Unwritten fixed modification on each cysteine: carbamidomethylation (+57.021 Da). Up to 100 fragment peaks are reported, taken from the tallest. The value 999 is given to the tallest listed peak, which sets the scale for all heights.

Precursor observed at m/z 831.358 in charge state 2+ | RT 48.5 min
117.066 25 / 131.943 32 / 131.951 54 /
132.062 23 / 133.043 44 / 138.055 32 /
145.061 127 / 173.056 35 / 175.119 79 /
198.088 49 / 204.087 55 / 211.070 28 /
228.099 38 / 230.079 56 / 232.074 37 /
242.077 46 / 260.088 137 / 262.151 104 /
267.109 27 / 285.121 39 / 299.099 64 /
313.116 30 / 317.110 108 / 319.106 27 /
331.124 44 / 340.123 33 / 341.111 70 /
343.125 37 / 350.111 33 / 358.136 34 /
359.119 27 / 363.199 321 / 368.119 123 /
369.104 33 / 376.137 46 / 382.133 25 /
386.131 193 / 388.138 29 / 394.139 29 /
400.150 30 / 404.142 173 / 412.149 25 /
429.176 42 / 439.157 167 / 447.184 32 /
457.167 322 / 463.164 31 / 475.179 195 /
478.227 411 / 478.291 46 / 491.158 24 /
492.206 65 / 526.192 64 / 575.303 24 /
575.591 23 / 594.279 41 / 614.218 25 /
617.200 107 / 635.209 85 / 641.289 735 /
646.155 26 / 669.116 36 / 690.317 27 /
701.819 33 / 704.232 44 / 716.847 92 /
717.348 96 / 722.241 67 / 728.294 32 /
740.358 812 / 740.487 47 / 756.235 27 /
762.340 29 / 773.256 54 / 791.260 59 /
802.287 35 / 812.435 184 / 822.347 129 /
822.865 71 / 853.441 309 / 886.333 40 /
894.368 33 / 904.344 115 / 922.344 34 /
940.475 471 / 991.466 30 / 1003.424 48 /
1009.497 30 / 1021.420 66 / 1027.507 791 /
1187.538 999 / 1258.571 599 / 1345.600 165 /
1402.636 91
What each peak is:
117.066 a2
133.043 imm(C(cam))
145.061 b2
173.056 internal GD
175.119 y1
230.079 internal GDG
232.074 internal AC
242.077 b3-H2O
260.088 b3
262.151 y2
299.099 b4-H2O
317.110 b4
319.106 internal SAC
331.124 internal DGSA
363.199 y3
386.131 b5-H2O
404.142 b5
447.184 a6
457.167 b6-H2O
475.179 b6
478.227 y4
617.200 b7-H2O
635.209 b7
641.289 y5
701.819 y13^2
704.232 b8-H2O
722.241 b8
740.358 y6
791.260 b9-H2O
822.347 precursor-H2O^2
853.441 y7
904.344 b10-H2O
940.475 y8
1003.424 b11-H2O
1009.497 y9-H2O
1021.420 b11
1027.507 y9
1187.538 y10
1258.571 y11
1345.600 y12
1402.636 y13
Peptide matches: {"SGDGSACSSIVYDTSR": 0.99}
Mods: only the fixed ones | Formula: C65H104N20O29S | Share of listed intensity explained: 77% | Backbone bonds with an ion: 14 of 15 | Source protein: Major facilitator superfamily (MFS) profile domain-containing protein (WBGene00304987, A0A8R1V380) | Residues: 125-140 | Organism: Pristionchus pacificus | Neutral mass: 1660.701 Da | Stretches of unproven order: S1-G2

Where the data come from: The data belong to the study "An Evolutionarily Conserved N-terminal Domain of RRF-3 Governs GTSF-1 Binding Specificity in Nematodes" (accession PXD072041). The study covers Caenorhabditis briggsae and Pristionchus pacificus. Sample conditions: material: whole animals (gravid adults); genotype: wild type; treatment: IgG control (rabbit IgG); time: adult; extract: immunoprecipitation. Proteins were proteolysed with trypsin. The measurements used Q Exactive Plus as the mass spectrometer and HCD for fragmentation.